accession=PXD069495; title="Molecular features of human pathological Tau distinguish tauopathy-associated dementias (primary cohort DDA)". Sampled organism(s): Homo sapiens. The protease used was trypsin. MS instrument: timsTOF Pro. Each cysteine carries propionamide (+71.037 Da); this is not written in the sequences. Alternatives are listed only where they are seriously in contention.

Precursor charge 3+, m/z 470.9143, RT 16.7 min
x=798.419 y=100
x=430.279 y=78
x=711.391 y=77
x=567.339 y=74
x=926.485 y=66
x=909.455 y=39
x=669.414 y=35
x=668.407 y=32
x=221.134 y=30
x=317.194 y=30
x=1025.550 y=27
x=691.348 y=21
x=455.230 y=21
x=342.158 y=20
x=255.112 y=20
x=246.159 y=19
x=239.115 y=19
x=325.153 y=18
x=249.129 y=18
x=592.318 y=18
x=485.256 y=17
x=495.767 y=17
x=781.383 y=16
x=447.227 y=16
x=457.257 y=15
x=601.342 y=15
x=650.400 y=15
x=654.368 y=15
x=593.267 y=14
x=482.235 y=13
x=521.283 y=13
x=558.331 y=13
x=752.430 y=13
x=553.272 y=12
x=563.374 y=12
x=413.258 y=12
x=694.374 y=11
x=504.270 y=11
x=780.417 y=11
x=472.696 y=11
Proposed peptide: HTFVQSGSHLAAR, very high
Modifications: none | Molecular formula: C61H95N21O18 | Precursor error: +3.3 ppm | Bonds covered: 10 of 12 | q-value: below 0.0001 | Protein: Catalase (CAT, P04040)
Marked peaks:
ion	m/z
y2+ +AR	246.159
y3+ +A	317.194
y4+ +L	430.279
y5+ +H	567.339
y6+ +S	654.368
y7+ +G	711.391
y8+ +S	798.419
y9+ +Q	926.485
y10+ +V	1025.550
b2+ +HT	239.115
b4+ +FV	485.256
y4-NH3+	413.258
y7-NH3+	694.374
y8-H2O+	780.417
y9-NH3+	909.455
y9-NH3++	455.230
y10-H2O++	504.270
b6-NH3++	342.158
a4+	457.257